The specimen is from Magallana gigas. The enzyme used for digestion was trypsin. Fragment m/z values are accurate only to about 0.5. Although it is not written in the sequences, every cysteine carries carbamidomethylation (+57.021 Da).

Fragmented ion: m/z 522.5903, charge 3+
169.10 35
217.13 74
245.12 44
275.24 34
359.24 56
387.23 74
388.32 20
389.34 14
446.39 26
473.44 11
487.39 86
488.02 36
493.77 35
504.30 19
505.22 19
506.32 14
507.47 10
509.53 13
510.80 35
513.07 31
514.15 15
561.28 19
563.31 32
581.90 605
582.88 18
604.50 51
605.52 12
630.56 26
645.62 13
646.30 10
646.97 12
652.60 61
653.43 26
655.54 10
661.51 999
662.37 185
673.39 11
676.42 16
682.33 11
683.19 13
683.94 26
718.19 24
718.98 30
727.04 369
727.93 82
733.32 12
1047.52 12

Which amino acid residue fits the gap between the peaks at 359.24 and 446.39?
The distance between the peaks is 87.15, which fits the residue mass of serine (S), 87.03.

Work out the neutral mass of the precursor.
Take the m/z, subtract 1.00728, multiply what remains by 3, and you get 1564.749 Da.

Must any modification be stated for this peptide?
No modifications to list.

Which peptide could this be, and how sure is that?
#1 IMNSIMDEIEDKK (prob. 0.99)

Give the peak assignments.
217.13 a2
245.12 b2
275.24 y2
359.24 b3
446.39 b4
604.50 y10^2
661.51 y11^2
727.04 y12^2

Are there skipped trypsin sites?
It contains 1, located after K12.

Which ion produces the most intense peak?
The identity of the m/z 661.51 peak is y11^2: the last 11 residues (NSIMDEIEDKK), charge 2+.

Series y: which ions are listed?
y2, y10, y11 and y12.

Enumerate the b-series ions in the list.
b2, b3 and b4.